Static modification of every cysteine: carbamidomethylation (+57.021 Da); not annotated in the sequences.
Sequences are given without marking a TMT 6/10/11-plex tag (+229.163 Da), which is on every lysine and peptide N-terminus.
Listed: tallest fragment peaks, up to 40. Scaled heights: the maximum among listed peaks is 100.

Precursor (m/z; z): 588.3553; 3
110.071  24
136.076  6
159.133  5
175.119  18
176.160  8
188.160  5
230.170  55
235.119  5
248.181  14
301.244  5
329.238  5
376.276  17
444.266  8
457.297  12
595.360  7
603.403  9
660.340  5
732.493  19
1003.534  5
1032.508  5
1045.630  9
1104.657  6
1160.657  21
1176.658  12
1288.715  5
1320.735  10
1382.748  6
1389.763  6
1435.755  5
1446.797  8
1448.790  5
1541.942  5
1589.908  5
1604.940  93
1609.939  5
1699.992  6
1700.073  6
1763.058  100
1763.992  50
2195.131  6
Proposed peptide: ITEKDDQVK (0.90)
Modified residues: only the fixed ones | Elemental formula: C69[13C]12H138N15[15N]3O24 | Monoisotopic mass: 1762.0445 Da | Cleavages seen: 4 of 8 | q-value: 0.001 | Species: Homo sapiens | Neutral mass: 1762.044 Da
Peak assignments:
230.170,cleaved tag
376.276,y1
603.403,y3
1045.630,b5
1160.657,b6
1288.715,b7
1763.058,precursor

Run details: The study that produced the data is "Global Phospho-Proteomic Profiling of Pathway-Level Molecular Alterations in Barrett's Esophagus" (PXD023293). Material from Homo sapiens was analysed. Recorded for this sample: material: esophageal biopsy; multiplexed: Barrett's esophagus, paired adjacent normal and non-Barrett's control biopsies. Proteolytic enzyme: trypsin. Recorded on Q Exactive HF-X. Multiply charged fragments may be listed at their singly charged m/z, since the data were charge-deconvoluted.